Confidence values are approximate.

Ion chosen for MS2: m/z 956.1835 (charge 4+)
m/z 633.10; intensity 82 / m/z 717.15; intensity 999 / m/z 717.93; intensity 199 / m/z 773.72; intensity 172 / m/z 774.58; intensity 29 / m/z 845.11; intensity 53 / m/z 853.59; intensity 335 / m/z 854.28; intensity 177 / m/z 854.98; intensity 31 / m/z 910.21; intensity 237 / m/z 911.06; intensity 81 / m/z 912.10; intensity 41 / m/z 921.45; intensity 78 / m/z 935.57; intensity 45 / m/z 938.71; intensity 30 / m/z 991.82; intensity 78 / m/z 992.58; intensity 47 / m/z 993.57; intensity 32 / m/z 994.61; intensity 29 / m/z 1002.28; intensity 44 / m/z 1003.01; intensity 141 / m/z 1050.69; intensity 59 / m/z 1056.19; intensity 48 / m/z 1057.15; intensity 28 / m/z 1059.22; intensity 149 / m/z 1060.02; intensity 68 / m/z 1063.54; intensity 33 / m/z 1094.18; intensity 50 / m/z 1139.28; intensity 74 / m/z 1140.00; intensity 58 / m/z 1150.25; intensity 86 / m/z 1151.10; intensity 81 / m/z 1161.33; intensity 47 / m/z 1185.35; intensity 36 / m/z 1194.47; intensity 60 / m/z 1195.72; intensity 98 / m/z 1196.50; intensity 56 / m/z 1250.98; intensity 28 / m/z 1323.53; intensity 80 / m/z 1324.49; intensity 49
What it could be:
#1 (+229.16)-NWC(+57.02)EEDMENGGC(+57.02)EYLC(+57.02)LPAPQINDHSPK(+229.16) | 0.90
Modified residues: a TMT 6/10/11-plex tag on the N-terminus, carbamidomethylation on C3, carbamidomethylation on C12, carbamidomethylation on C16 and a TMT 6/10/11-plex tag on K28
Chemical formula: C156[13C]8H247N41[15N]2O54S4
Calculated monoisotopic mass: 3820.6995 Da
Error: +1.4 ppm
Backbone bonds with an ion: 10 of 27
Species: Homo sapiens
Stretches of unproven order: N1-D6, N9-C12, P18-A19, P20-K28
Assigned peaks:
633.10 → y9 2+
717.15 → y11 2+
773.72 → y12 2+
853.59 → y13 2+
910.21 → y14 2+
991.82 → y15 2+
1056.19 → y16 2+
1063.54 → b6
1194.47 → b7
1323.53 → b8
1059.22 → b15 2+
1195.72 → b17 2+
1324.49 → b8 isotope

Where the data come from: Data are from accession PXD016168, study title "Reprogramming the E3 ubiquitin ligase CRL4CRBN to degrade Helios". Origin (species): Homo sapiens. The sample: run type: fraction series; strain: Jurkat; material: cells; health: T-cell acute lymphoblastic leukemia cell line; time: 4 hours; tmt channels: vehicle (DMSO) x3, ALV1 1 µM, ALV2 1 µM; fraction: 7. Protease: trypsin. Recorded with CID fragmentation (instrument: Orbitrap Fusion Lumos). Fragments were measured at unit resolution, so match them within 0.5 m/z.